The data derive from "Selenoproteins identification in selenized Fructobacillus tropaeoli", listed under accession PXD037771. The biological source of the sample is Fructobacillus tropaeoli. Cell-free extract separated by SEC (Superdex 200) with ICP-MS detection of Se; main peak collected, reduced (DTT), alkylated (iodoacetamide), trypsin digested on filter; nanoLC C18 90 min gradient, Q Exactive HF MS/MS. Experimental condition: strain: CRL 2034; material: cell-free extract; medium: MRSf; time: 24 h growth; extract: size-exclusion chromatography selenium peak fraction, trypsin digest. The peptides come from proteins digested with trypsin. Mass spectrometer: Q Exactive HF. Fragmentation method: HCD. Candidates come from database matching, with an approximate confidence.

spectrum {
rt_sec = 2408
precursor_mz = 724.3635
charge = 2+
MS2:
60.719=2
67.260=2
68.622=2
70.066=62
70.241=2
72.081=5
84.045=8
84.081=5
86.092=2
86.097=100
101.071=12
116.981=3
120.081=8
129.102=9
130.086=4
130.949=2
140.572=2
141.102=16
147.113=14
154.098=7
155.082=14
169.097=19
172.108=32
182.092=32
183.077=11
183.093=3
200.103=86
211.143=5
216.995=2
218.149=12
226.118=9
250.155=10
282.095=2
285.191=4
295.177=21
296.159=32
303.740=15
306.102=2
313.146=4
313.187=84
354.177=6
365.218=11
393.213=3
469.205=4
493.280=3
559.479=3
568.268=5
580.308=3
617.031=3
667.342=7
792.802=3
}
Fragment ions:
m/z 147.113: y1 +K
m/z 218.149: y2 +A
m/z 365.218: y3 +F
m/z 493.280: y4 +Q
m/z 580.308: y5 +S
m/z 667.342: y6 +S
m/z 568.268: y11++
m/z 200.103: b2 +QA
m/z 313.187: b3 +L
m/z 129.102: y1-H2O
m/z 130.086: y1-NH3
m/z 182.092: b2-H2O
m/z 183.077: b2-NH3
m/z 295.177: b3-H2O
m/z 296.159: b3-NH3
m/z 393.213: b4-NH3
m/z 101.071: a1
m/z 172.108: a2
m/z 285.191: a3
m/z 141.102: int. PA-CO
m/z 169.097: int. PA
m/z 211.143: int. LP
m/z 226.118: int. PAG
m/z 354.177: int. PAGQ
m/z 469.205: int. PAGQD
m/z 70.066: P immonium
m/z 84.045: Q-NH3 immonium
m/z 84.081: K-NH3 immonium
m/z 86.097: L/I immonium
m/z 120.081: F immonium
Likeliest peptide: QALPAGQDSSQFAK (near certain)
Mods: none
Theoretical neutral mass: 1446.7103 Da
Intensity explained: 88%
Bonds covered: 8 of 13
Protein's organism: Fructobacillus tropaeoli